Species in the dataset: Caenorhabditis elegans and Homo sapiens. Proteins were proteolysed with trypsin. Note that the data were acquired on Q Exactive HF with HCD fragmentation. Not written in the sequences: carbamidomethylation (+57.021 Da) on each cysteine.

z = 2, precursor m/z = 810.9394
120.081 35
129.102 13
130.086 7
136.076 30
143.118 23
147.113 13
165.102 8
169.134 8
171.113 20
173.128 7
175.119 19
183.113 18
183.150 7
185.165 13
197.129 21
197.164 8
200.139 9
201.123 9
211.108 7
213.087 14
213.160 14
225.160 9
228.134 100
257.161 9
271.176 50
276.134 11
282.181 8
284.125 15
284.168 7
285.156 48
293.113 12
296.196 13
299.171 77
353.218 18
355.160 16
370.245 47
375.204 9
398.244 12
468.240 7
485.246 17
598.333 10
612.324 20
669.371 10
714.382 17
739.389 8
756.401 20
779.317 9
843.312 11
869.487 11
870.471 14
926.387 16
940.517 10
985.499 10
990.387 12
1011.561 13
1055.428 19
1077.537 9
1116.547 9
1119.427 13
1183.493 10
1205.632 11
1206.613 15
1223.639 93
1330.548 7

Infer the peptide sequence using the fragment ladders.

The neutral mass of the precursor (m/z 810.9394, 2+) is 1619.864 Da.

y series, C-terminal residue first, counted from water plus a proton (19.018):
y1 147.113: +128.095 = K
y2 284.168: +137.055 = H
y4 485.246: +201.078 = possibly N + S (order not shown)
y5 598.333: +113.087 = L/I
y6 669.371: +71.038 = A
y7 756.401: +87.030 = S
y8 869.487: +113.086 = L/I
y9 940.517: +71.030 = A
y10 1011.561: +71.044 = A
Delta mass, final y ion to intact peptide (MH+): 609.31 = an unassigned stretch

Reading from the N-terminal end, the b series starts at a proton (1.007):
b2 171.113: +170.106 = possibly A + V, or G + L/I (order not shown)
b3 228.134: +57.021 = G
b4 299.171: +71.037 = A
b5 398.244: +99.073 = V

The complement of y 1011.561 lies 212.07 from b 398.244: possibly D + P (order not shown)

What the steps support is <170.106>GAV<212.07>AALSAL<201.078>HK; they leave the rest open. I and L are not distinguished.

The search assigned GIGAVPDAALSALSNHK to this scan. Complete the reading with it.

GI accounts for the 170.106 gap (calc. 170.106).
PD accounts for the 212.07 gap (calc. 212.080).
SN accounts for the 201.078 gap (calc. 201.075).
Peptide mass: 1619.863 Da (calculated).

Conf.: 99%
Marked peaks: 228.134: b3 | 299.171: b4 | 271.176: a4 | 370.245: a5 | 143.118: a2 | 197.129: internal-VP | 756.401: y7 | 171.113: b2 | 612.324: y12++ | 183.113: internal-LS-H2O | 485.246: y4 | 355.160: internal-PDAA | 1206.613: y12-NH3 | 284.125: internal-PDA | 213.087: internal-PD | 147.113: y1 | 1011.561: y10 | 129.102: y1-H2O | 398.244: b5 | 869.487: y8 | 669.371: y6 | 598.333: y5 | 940.517: y9 | 200.139: a3 | 201.123: internal-LS | 169.134: internal-VP-CO | 173.128: internal-LS-CO | 130.086: y1-NH3 | 284.168: y2